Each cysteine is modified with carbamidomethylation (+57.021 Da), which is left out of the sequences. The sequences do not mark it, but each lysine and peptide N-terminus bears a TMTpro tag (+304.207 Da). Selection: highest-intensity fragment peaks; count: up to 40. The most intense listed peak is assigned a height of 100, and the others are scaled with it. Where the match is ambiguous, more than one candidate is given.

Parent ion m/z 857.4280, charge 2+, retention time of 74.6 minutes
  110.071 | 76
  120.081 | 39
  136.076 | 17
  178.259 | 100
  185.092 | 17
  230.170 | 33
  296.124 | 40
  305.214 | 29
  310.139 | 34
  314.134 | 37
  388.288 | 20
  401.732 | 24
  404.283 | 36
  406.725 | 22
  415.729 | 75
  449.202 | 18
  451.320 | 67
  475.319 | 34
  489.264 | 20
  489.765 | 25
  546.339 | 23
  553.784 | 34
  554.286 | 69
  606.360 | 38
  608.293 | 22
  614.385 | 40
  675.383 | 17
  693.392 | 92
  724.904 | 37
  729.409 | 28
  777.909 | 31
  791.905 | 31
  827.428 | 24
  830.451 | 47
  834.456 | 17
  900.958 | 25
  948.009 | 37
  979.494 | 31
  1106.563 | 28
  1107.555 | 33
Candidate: VAMSHFEPSEYI (high)
Calculated monoisotopic mass: 1712.8404 Da | Mass error: +0.6 ppm | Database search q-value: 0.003 | Protein match: Aconitate hydratase, mitochondrial (Aco2, Q99KI0) | Location: 32-43 | Taxon: Mus musculus | Observed mass: 1712.841 Da | Cleavage: one end was not made by the enzyme | Residues the ladder does not order: P8-I12
Identified fragments: 110.071 (H immonium) | 120.081 (F immonium) | 136.076 (Y immonium) | 296.124 (int. EPS-H2O) | 305.214 (intact tag) | 314.134 (int. EPS) | 404.283 (b1) | 475.319 (b2) | 489.264 (b6^2) | 553.784 (b7^2) | 606.360 (b3) | 608.293 (y5) | 675.383 (b4-H2O) | 693.392 (b4) | 830.451 (b5) | 1106.563 (b7)

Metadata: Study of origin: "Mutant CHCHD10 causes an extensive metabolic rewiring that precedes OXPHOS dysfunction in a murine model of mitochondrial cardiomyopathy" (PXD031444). The sample was obtained from Mus musculus. Recorded for this sample: material: heart. The digest was prepared with trypsin. Fragment spectra were generated by HCD and measured on Orbitrap Fusion Lumos.